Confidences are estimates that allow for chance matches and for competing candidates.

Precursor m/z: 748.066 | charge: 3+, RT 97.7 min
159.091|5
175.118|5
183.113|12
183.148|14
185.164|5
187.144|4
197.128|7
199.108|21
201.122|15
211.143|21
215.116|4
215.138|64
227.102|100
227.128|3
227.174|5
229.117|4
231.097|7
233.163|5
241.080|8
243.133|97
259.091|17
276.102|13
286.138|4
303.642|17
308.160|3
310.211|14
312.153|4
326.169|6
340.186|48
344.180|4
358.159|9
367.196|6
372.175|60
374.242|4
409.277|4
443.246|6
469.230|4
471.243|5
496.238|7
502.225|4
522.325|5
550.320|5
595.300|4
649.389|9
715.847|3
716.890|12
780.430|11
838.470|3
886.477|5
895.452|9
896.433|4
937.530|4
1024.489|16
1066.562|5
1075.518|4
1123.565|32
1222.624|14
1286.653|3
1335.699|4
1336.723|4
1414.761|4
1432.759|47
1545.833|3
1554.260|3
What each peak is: 367.196 y3 +GYK, 496.238 y4 +E, 595.300 y5 +V, 780.430 y6 +K[Carbamidomethyl], 895.452 y7 +D, 1024.489 y8 +E, 1123.565 y9 +V, 1222.624 y10 +V, 1335.699 y11 +L, 1432.759 y12 +P, 716.890 y12²⁺, 1545.833 y13 +L, 886.477 y15²⁺ +PE, 243.133 b2 +IE, 372.175 b3 +E, 471.243 b4 +V, 1414.761 y12-H2O, 215.138 a2, 344.180 a3, 443.246 a4, 183.148 int(LP-CO), 197.128 int(VP), 199.108 int(PE-CO), 201.122 int(EV-CO), 211.143 int(LP), 227.102 int(PE), 229.117 int(EV), 231.097 int(EE-CO), 241.080 int(EE-H2O), 259.091 int(EE), 286.138 int(VEG), 308.160 int(EVP-H2O), 310.211 int(PLV), 326.169 int(EVP), 340.186 int(PEL), 358.159 int(EEV), 409.277 int(PLVV), 550.320 int(PELPL), 649.389 int(PELPLV)
Leading candidate: IEEVPELPLVVEDK[Carbamidomethyl]VEGYK [very likely]
Mods: carbamidomethylation on K14
Chemical formula: C102H164N22O34
Theoretical neutral mass: 2241.1780 Da
Matched intensity: 84%
Cleavages seen: 14 of 18
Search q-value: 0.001
Protein: Large ribosomal subunit protein uL4 (RPL4, P36578)
Protein's organism: Homo sapiens
Precursor neutral mass: 2241.176 Da
Residues the ladder does not order: I1-E2, P5-E6, G17-K19

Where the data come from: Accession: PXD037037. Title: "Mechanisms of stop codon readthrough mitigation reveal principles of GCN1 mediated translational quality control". Organisms in this study: Caenorhabditis elegans and Homo sapiens. For digestion, trypsin was used. MS2 spectra: HCD, acquired on Q Exactive HF.